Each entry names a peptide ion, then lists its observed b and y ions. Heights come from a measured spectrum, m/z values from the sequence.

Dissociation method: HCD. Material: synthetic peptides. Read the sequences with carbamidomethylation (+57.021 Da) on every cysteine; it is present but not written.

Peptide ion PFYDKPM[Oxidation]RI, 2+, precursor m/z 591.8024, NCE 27
245.128 [81] "b2+"
408.192 [17] "b3+"
469.742 [42] "y7++"
523.219 [50] "b4+"
526.255 [6] "b8++"
532.291 [67] "y4+"
543.276 [69] "y8++"
651.314 [22] "b5+"
660.386 [54] "y5+"
775.413 [47] "y6+"
938.476 [100] "y7+"
1085.545 [20] "y8+"

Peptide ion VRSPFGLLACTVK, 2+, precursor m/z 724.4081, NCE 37
147.113 [58] "y1+"
246.181 [29] "y2+"
256.177 [13] "b2+"
343.209 [10] "b3+"
347.229 [16] "y3+"
379.221 [19] "b7++"
435.763 [29] "b8++"
471.282 [14] "b9++"
507.260 [19] "y4+"
578.297 [18] "y5+"
587.330 [7] "b5+"
601.821 [1] "b11++"
644.352 [22] "b6+"
691.381 [10] "y6+"
757.436 [100] "b7+"
804.465 [4] "y7+"
861.486 [7] "y8+"
870.520 [53] "b8+"
941.557 [61] "b9+"
1008.555 [5] "y9+"
1101.587 [15] "b10+"
1105.607 [8] "y10+"
1192.639 [7] "y11+"
1202.635 [24] "b11+"
1301.703 [9] "b12+"

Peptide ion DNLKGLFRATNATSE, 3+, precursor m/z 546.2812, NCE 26
148.060 [64] "y1+"
230.077 [20] "b2+"
235.092 [100] "y2+"
336.140 [5] "y3+"
343.161 [8] "b3+"
407.177 [1] "y4+"
471.256 [1] "b4+"
472.769 [1] "b8++"
508.288 [1] "b9++"
528.278 [9] "b5+"
558.812 [4] "b10++"
615.833 [24] "b11++"
641.362 [2] "b6+"
647.841 [1] "y12++"
651.352 [44] "b12++"
701.875 [70] "b13++"
745.392 [27] "b14++"
761.405 [1] "y14++"
944.531 [1] "b8+"
1015.568 [1] "b9+"
1116.616 [1] "b10+"
1301.696 [1] "b12+"

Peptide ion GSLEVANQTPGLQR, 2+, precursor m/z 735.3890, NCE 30
145.061 [1] "b2+"
175.119 [8] "y1+"
258.145 [11] "b3+"
303.178 [10] "y2+"
387.187 [31] "b4+"
416.262 [2] "y3+"
473.283 [6] "y4+"
486.256 [11] "b5+"
557.293 [6] "b6+"
570.336 [97] "y5+"
663.362 [1] "y12++"
671.383 [50] "y6+"
799.442 [27] "y7+"
900.442 [4] "b9+"
913.485 [61] "y8+"
984.522 [100] "y9+"
1083.591 [36] "y10+"
1212.633 [10] "y11+"

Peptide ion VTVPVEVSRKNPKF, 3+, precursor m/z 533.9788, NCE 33
166.086 [4] "y1+"
201.123 [15] "b2+"
294.181 [1] "y2+"
300.192 [1] "b3+"
391.234 [6] "y3+"
397.245 [1] "b4+"
438.756 [1] "y7++"
488.290 [1] "y8++"
505.277 [1] "y4+"
552.812 [5] "y9++"
602.346 [6] "y10++"
633.372 [1] "y5+"
650.872 [100] "y11++"
700.406 [25] "y12++"
717.925 [2] "b13++"
750.930 [11] "y13++"
789.473 [1] "y6+"
876.505 [2] "y7+"
975.573 [2] "y8+"
1104.616 [4] "y9+"
1203.684 [1] "y10+"
1300.737 [1] "y11+"

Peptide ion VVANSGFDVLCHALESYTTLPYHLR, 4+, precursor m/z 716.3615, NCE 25
175.119 [2] "y1+"
199.144 [64] "b2+"
270.181 [11] "b3+"
288.203 [2] "y2+"
343.193 [16] "y5++"
384.224 [3] "b4+"
399.735 [4] "y6++"
425.262 [2] "y3+"
450.259 [2] "y7++"
471.256 [3] "b5+"
500.782 [4] "y8++"
528.278 [1] "b6+"
567.630 [1] "y14+++"
582.314 [2] "y9++"
588.325 [2] "y4+"
620.974 [1] "y15+++"
625.830 [3] "y10++"
650.311 [1] "b12++"
658.668 [2] "y16+++"
685.378 [76] "y5+"
685.830 [1] "b13++"
690.351 [2] "y11++"
691.691 [3] "y17+++"
730.033 [4] "y18+++"
746.893 [1] "y12++"
779.056 [3] "y19+++"
782.412 [2] "y13++"
790.373 [1] "b8+"
798.063 [15] "y20+++"
798.462 [6] "y6+"
806.893 [2] "b15++"
827.074 [16] "y21+++"
850.409 [3] "b16++"
850.941 [3] "y14++"
859.081 [2] "b23+++"
865.088 [19] "y22+++"
888.767 [87] "y23+++"
889.441 [100] "b9+"
899.510 [11] "y7+"
921.790 [8] "y24+++"
930.957 [4] "y15++"
931.941 [3] "b17++"
982.465 [3] "b18++"
987.499 [4] "y16++"
1000.557 [9] "y8+"
1032.988 [1] "b19++"
1037.033 [2] "y17++"
1094.546 [4] "y18++"
1163.621 [2] "y9+"
1168.081 [2] "y19++"
1196.591 [2] "y20++"
1240.107 [3] "y21++"
1250.653 [2] "y10+"
1379.695 [1] "y11+"
1492.779 [1] "y12+"
1612.779 [1] "b15+"

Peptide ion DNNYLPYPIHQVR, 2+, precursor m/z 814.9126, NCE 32
175.119 [12] "y1+"
230.077 [20] "b2+"
274.187 [1] "y2+"
344.120 [22] "b3+"
375.224 [4] "y6++"
402.246 [3] "y3+"
456.756 [1] "y7++"
505.283 [3] "y8++"
507.183 [15] "b4+"
539.305 [5] "y4+"
561.825 [2] "y9++"
620.267 [1] "b5+"
749.442 [18] "y6+"
757.399 [6] "y12++"
912.505 [5] "y7+"
1009.558 [100] "y8+"
1122.642 [14] "y9+"
1285.705 [2] "y10+"

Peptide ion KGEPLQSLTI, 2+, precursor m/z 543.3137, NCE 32
132.102 [48] "y1+"
186.124 [3] "b2+"
233.150 [100] "y2+"
263.155 [1] "b5++"
315.166 [24] "b3+"
327.184 [10] "b6++"
346.234 [1] "y3+"
370.701 [10] "b7++"
412.219 [5] "b4+"
427.243 [2] "b8++"
477.766 [31] "b9++"
525.303 [26] "b5+"
653.362 [36] "b6+"
740.394 [55] "b7+"
771.461 [2] "y7+"
853.478 [74] "b8+"
954.525 [33] "b9+"

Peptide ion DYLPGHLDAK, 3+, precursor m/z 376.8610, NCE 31
147.113 [34] "y1+"
167.092 [3] "y3++"
218.150 [100] "y2+"
279.098 [27] "b2+"
292.164 [8] "y5++"
320.674 [12] "y6++"
333.177 [17] "y3+"
369.201 [79] "y7++"
425.743 [3] "y8++"
446.261 [22] "y4+"
583.320 [16] "y5+"
640.341 [45] "y6+"
737.394 [27] "y7+"

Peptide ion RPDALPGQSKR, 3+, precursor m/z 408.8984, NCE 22
175.119 [3] "y1+"
195.627 [1] "y3++"
220.616 [1] "b4++"
254.161 [2] "b2+"
259.656 [2] "y4++"
277.158 [2] "b5++"
288.167 [1] "y5++"
303.214 [1] "y2+"
325.685 [2] "b6++"
336.693 [100] "y6++"
354.195 [1] "b7++"
369.188 [6] "b3+"
390.246 [11] "y3+"
393.235 [2] "y7++"
418.225 [1] "b8++"
428.754 [4] "y8++"
440.225 [48] "b4+"
461.741 [1] "b9++"
486.267 [1] "y9++"
518.305 [6] "y4+"
534.793 [3] "y10++"
553.309 [66] "b5+"
575.326 [18] "y5+"
672.379 [39] "y6+"
707.383 [3] "b7+"
835.442 [1] "b8+"

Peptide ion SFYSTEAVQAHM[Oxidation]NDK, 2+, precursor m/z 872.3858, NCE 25
147.113 [19] "y1+"
235.108 [51] "b2+"
398.171 [62] "b3+"
523.218 [44] "y4+"
630.288 [27] "y11++"
660.277 [70] "y5+"
673.804 [70] "y12++"
731.314 [77] "y6+"
755.336 [64] "y13++"
859.373 [100] "y7+"
885.399 [33] "b8+"
958.441 [79] "y8+"
1029.478 [78] "y9+"
1158.521 [64] "y10+"
1221.553 [42] "b11+"
1259.568 [28] "y11+"
1346.600 [32] "y12+"
1509.664 [29] "y13+"
1597.659 [19] "b14+"

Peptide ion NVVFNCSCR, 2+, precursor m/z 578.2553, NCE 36
175.119 [12] "y1+"
214.119 [65] "b2+"
291.610 [1] "y4++"
313.187 [20] "b3+"
335.150 [5] "y2+"
348.631 [1] "y5++"
422.182 [10] "y3+"
460.255 [1] "b4+"
582.212 [17] "y4+"
696.255 [45] "y5+"
843.324 [100] "y6+"
942.392 [94] "y7+"
1041.460 [1] "y8+"

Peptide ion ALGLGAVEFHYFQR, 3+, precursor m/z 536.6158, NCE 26
175.119 [2] "y1+"
185.128 [21] "b2+"
242.150 [15] "b3+"
303.178 [1] "y2+"
355.234 [2] "b4+"
449.222 [2] "y6++"
450.246 [2] "y3+"
513.743 [3] "y7++"
563.277 [6] "y8++"
598.796 [5] "y9++"
613.309 [4] "y4+"
627.307 [45] "y10++"
683.849 [11] "y11++"
712.359 [100] "y12++"
750.368 [5] "y5+"
768.902 [3] "y13++"
897.437 [4] "y6+"
1026.479 [5] "y7+"
1125.548 [3] "y8+"
1253.606 [1] "y10+"

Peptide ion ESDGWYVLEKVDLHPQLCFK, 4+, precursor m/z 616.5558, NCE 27
147.113 [12] "y1+"
217.082 [5] "b2+"
396.707 [14] "y6++"
521.779 [7] "y8++"
542.961 [12] "y13+++"
575.983 [20] "y14+++"
579.292 [12] "y9++"
628.826 [11] "y10++"
630.338 [100] "y15+++"
692.364 [26] "y16+++"
711.371 [37] "y17+++"
749.714 [21] "y18+++"
757.395 [10] "y12++"
792.407 [24] "y6+"
813.937 [21] "y13++"
863.471 [10] "y14++"
929.466 [5] "y7+"
945.003 [7] "y15++"